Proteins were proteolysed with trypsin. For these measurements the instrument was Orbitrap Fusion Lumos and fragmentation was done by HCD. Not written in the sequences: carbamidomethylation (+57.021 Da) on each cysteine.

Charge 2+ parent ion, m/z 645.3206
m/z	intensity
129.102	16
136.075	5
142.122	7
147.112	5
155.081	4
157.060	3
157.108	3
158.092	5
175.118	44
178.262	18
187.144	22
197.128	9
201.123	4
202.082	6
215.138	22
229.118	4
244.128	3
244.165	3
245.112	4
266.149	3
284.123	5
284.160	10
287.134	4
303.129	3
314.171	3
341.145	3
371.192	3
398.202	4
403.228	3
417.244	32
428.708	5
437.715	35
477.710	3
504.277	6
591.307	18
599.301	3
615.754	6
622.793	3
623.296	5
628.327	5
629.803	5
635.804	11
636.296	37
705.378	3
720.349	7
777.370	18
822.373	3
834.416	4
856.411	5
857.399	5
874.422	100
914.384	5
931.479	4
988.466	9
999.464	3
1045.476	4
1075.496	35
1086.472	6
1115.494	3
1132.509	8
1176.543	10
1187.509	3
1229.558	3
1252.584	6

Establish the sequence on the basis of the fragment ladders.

The precursor is at m/z 645.3206, its charge is 2+, and its neutral mass is 1288.627 Da.

The y series goes from the C-terminus, and its starting value is water plus a proton (19.018):
y1 175.118: +156.100 = R
y3 403.228: +228.110 = tentatively D + L/I, or E + V, or M + P, order unknown
y4 504.277: +101.049 = T
y5 591.307: +87.030 = S
y6 720.349: +129.042 = E
y7 777.370: +57.021 = G
y8 874.422: +97.052 = P
y9 988.466: +114.044 = N
y10 1075.496: +87.030 = S
y11 1176.543: +101.047 = T
Gap from the last y ion to MH+: 113.09 = L/I

Partial sequence: LTSNPGEST[228.110 Da]R. Leu and Ile weigh the same, so both are written L.

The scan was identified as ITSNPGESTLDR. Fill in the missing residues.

LD accounts for the 228.110 gap (calc. 228.111).
The whole peptide comes to 1288.626 Da, against 1288.627 measured.

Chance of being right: 0.99
Annotated peaks: 874.42 (y8), 175.12 (y1), 1075.50 (y10), 437.72 (y8(2+)), 187.14 (a2), 215.14 (b2), 777.37 (y7), 591.31 (y5), 284.16 (b3-H2O), 1176.54 (y11), 988.47 (y9), 197.13 (b2-H2O), 720.35 (y6), 504.28 (y4), 202.08 (int. SN), 158.09 (y1-NH3), 284.12 (int. PGE), 857.40 (y8-NH3), 856.41 (y8-H2O), 428.71 (y8-H2O(2+)), 398.20 (b4-H2O), 229.12 (int. LD), 155.08 (int. PG), 201.12 (int. LD-CO), 403.23 (y3), 303.13 (int. TSN), 157.11 (y1-H2O)